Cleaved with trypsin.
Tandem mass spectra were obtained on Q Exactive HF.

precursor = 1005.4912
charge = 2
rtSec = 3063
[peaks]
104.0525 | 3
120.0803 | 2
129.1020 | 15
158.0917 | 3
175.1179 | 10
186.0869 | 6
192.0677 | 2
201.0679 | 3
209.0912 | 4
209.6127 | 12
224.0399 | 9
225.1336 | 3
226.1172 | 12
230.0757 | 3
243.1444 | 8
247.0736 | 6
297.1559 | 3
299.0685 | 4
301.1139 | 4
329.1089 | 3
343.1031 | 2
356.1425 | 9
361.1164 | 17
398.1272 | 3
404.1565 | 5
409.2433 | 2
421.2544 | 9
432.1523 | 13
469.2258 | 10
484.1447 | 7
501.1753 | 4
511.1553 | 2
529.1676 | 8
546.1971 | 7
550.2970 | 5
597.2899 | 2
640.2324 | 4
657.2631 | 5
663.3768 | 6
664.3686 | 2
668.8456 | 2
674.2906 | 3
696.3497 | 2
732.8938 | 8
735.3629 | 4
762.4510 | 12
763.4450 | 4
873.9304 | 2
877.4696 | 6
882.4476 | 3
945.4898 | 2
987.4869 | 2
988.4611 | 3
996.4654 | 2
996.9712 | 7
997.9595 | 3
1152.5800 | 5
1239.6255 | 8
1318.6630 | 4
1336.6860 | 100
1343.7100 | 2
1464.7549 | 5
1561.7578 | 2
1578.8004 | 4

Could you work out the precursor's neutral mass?
2008.968 Da, i.e. (m/z − 1.00728) × 2.

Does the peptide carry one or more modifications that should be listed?
No, none to report.

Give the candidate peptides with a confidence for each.
MDNANKPSFQDVLEFVR (confidence 99%)

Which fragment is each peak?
{"immonium M": 104.0525, "immonium F": 120.0803, "y1-NH3": 158.0917, "y1": 175.1179, "int. NA": 186.0869, "int. DN": 230.0757, "int. NK": 243.1444, "b2": 247.0736, "int. DNA": 301.1139, "b3-H2O": 343.1031, "b3": 361.1164, "a4": 404.1565, "y3": 421.2544, "b4": 432.1523, "b5-NH3": 529.1676, "b5": 546.1971, "y4": 550.2970, "b6-NH3": 657.2631, "y5": 663.3768, "y11²⁺": 668.8456, "b6": 674.2906, "y12²⁺": 732.8938, "y6": 762.4510, "y7": 877.4696, "y15²⁺": 882.4476, "parent-NH3²⁺": 996.9712, "y10": 1239.6255, "y11-H2O": 1318.6630, "y11": 1336.6860}

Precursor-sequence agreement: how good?
Error +0.1 ppm vs. calculated m/z 1005.4911.

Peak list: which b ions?
b2, b3, b4, b5 and b6.